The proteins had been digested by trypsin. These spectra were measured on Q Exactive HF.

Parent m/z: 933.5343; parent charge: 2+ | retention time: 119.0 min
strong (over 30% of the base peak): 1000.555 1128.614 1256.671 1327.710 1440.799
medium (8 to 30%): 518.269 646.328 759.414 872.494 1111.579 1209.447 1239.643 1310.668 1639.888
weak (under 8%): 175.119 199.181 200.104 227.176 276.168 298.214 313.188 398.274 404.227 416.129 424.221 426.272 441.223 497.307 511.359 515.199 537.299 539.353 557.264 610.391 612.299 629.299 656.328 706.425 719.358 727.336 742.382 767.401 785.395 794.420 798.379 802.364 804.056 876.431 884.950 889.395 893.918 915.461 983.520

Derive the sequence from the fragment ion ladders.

Charge 2+ and m/z 933.5343 put the neutral mass of the precursor at 1865.054 Da.

We read the y series from the C-terminus, starting from water plus a proton (19.018):
y1 175.119: +156.101 = R
y2 276.168: +101.049 = T
y3 404.227: +128.059 = Q
y4 518.269: +114.042 = N
y5 646.328: +128.059 = Q
y6 759.414: +113.086 = L/I
y7 872.494: +113.080 = L/I
y8 1000.555: +128.061 = Q
y9 1128.614: +128.059 = Q
y10 1256.671: +128.057 = Q
y11 1327.710: +71.039 = A
y12 1440.799: +113.089 = L/I
y14 1639.888: +199.089 = a gap that could be A + Q
Whole peptide (MH+) minus the last y ion: 226.17 = possibly L/I + L/I

Beginning at a proton (1.007), read the b ions from the N-terminus:
b2 227.176: +226.169 = possibly L/I + L/I
b3 298.214: +71.038 = A
b4 426.272: +128.058 = Q
b5 539.353: +113.081 = L/I
b6 610.391: +71.038 = A

Putting the steps together: (226.169 Da)AQLAQQQLLQNQTR. This is not a full sequence. I and L are not distinguished.

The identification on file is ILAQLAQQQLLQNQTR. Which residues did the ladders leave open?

IL weighs 226.168, for the gap of 226.169.
The peptide's calculated mass is 1865.048 Da.

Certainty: firm, 99%
Identified fragments: y1 at 175.119, a2 at 199.181, internal AQ at 200.104, b2 at 227.176, y2 at 276.168, b3 at 298.214, internal LAQ at 313.188, a4 at 398.274, y3 at 404.227, b4 at 426.272, a5 at 511.359, y4 at 518.269, b5 at 539.353, b6 at 610.391, y5-17 at 629.299, y5 at 646.328, y6-17 at 742.382, y6 at 759.414, y7 at 872.494, y8-17 at 983.520, y8 at 1000.555, y9-17 at 1111.579, y9 at 1128.614, y10-17 at 1239.643, y10 at 1256.671, y11 at 1327.710, y12 at 1440.799, y14 at 1639.888